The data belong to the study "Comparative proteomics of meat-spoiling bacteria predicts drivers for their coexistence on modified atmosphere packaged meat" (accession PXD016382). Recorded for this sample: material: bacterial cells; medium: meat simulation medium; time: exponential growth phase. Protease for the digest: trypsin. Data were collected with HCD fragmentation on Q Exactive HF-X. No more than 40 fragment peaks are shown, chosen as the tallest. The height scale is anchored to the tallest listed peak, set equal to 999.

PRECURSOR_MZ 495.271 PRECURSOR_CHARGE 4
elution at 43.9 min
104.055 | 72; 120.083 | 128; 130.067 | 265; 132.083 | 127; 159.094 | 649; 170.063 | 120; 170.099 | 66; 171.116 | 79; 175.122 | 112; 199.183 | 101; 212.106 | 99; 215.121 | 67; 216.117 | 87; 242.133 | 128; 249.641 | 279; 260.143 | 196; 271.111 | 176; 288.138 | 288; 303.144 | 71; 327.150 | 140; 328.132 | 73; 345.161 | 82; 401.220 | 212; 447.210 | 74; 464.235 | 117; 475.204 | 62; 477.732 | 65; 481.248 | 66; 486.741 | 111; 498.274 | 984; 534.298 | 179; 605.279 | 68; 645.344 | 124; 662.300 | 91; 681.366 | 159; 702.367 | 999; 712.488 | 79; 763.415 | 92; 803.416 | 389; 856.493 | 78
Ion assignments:
681.366  y6
856.493  b8
534.298  b10++
104.055  Imm-M
120.083  Imm-F
Peptide matches:
1) IAIAHHNVPNMVGQFTTK: possible
Neutral mass: 1977.055 Da